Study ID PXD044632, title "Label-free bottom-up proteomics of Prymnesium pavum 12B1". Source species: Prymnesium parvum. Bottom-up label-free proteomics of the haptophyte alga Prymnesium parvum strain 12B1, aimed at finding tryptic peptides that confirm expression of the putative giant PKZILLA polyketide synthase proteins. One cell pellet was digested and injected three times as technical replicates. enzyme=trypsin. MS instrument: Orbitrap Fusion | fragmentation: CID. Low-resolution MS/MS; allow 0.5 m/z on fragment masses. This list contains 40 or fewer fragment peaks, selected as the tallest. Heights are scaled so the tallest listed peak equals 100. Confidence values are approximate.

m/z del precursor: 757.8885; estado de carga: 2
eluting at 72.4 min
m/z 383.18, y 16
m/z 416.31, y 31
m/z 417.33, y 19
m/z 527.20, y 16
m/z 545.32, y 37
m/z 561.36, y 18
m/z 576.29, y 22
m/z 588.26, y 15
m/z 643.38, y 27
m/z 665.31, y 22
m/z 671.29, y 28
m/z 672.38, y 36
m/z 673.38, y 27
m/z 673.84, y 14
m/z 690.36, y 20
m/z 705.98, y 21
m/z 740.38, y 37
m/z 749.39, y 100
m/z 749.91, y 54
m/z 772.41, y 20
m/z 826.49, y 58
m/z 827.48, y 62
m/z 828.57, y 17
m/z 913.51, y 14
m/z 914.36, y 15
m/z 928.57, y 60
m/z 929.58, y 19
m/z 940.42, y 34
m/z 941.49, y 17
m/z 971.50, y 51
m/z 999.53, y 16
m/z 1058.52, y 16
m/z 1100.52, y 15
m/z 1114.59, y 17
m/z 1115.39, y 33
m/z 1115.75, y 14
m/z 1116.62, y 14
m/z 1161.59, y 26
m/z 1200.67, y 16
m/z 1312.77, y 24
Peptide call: GETLGSGSPALQLER [good]
Mods: none
Chemical formula: C63H107N19O24
Calculated mass: 1513.7736 Da
Precursor error: -7.4 ppm
Backbone bonds with an ion: 3 of 14
Neutral mass: 1513.762 Da
Fragment assignments: 383.18 b4-H2O, 527.20 b6-H2O, 545.32 y4 or b6, 671.29 b8-H2O, 826.49 y7, 913.51 y8, 1114.59 y11